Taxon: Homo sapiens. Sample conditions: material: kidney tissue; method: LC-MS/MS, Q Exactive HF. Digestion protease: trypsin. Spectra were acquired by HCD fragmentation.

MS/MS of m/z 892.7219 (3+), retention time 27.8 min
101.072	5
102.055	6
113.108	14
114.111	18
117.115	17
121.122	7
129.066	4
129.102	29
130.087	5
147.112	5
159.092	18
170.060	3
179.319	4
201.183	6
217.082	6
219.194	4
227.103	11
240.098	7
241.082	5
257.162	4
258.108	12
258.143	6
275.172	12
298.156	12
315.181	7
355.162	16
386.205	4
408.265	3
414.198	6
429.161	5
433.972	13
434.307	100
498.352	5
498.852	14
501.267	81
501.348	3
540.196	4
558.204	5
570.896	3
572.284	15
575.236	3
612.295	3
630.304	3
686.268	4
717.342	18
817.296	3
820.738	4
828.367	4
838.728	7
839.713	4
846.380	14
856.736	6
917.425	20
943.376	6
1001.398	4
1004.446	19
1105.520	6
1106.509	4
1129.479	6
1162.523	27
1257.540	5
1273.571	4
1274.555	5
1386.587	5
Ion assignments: y1 at 147.11, y2 at 275.17, y4 at 501.27, y5 at 630.30, y6 at 717.34, y7 at 846.38, y8 at 917.43, y9 at 1004.45, y10 at 1105.52, y11 at 1162.52, b2 at 315.18, b4 at 572.28, b9 at 1129.48, b10 at 1257.54, b11 at 1386.59, y1-H2O at 129.10, y1-NH3 at 130.09, y2-H2O at 257.16, y2-NH3 at 258.14, y3-H2O at 386.21, y5-H2O at 612.30, y7-H2O at 828.37, y12-NH3 at 1273.57, b2-NH3 at 298.16, int(SE) at 217.08, int(EP) at 227.10, int(QE-H2O) at 240.10, int(QE) at 258.11, int(QEP) at 355.16, int(PSED) at 429.16, int(PSEDE) at 558.20, imm(Q) at 101.07, imm(E) at 102.06, imm(W) at 159.09
Shortlist:
1. WKQEPSEDEQEQGTSAESEPEQK, high, 99%
Mods: none; Chemical formula: C110H166N30O48; Theoretical neutral mass: 2675.1471 Da; Protein: Chromodomain-helicase-DNA-binding protein 2 (CHD2, O14647); Species: Homo sapiens; Precursor neutral mass: 2675.144 Da; Stretches of unproven order: W1-K2, Q3-E4, P5-E9, P20-E21